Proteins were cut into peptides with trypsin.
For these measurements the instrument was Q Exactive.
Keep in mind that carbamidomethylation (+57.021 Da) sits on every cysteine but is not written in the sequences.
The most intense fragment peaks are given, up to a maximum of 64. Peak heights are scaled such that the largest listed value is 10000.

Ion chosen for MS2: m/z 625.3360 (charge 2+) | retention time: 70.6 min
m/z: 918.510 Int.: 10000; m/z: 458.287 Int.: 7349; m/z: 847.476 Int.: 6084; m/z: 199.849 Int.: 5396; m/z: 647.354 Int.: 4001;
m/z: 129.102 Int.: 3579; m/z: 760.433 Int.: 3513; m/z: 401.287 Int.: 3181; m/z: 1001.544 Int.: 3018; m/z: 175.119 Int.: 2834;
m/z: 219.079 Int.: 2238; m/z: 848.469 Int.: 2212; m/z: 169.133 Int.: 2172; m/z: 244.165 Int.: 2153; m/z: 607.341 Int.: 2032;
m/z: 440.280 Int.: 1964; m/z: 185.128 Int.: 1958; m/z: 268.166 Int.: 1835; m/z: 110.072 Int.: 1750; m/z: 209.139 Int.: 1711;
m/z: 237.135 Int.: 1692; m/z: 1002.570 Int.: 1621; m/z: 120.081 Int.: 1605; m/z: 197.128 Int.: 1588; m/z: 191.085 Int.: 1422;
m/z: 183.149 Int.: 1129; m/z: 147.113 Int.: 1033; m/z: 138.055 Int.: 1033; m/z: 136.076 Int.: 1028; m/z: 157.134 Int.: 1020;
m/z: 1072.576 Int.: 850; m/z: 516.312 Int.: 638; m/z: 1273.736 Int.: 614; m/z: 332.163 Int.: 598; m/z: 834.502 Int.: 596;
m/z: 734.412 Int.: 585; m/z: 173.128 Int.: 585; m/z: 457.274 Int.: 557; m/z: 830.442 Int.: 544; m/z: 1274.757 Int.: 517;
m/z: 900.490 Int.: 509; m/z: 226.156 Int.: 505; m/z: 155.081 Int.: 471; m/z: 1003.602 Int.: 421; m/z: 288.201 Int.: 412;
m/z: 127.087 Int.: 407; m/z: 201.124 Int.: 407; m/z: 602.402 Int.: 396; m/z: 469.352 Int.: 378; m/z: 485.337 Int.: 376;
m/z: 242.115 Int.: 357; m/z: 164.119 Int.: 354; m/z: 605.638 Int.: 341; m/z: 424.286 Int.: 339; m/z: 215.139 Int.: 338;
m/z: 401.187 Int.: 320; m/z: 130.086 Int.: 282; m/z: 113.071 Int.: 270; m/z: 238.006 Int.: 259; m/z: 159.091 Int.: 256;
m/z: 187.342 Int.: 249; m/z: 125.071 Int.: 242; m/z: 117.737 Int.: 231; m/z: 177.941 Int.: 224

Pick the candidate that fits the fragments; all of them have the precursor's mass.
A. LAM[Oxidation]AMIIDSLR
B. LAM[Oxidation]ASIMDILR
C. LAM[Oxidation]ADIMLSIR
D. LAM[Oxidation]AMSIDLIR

It is B, LAM[Oxidation]ASIMDILR. Count the b and y ions that match: 6 for A, 10 for B, 6 for C and 8 for D.

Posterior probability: 0.99
Peak assignments: y1 = 175.119, y2 = 288.201, y3 = 401.287, y4 = 516.312, y5 = 647.354, y6 = 760.433, y7 = 847.476, y8 = 918.510, b2 = 185.128, b3 = 332.163, y7-NH3 = 830.442, y8-H2O = 900.490, y9-CH4SO = 1001.544, y10-CH4SO = 1072.576, b3-CH4SO = 268.166, a2 = 157.134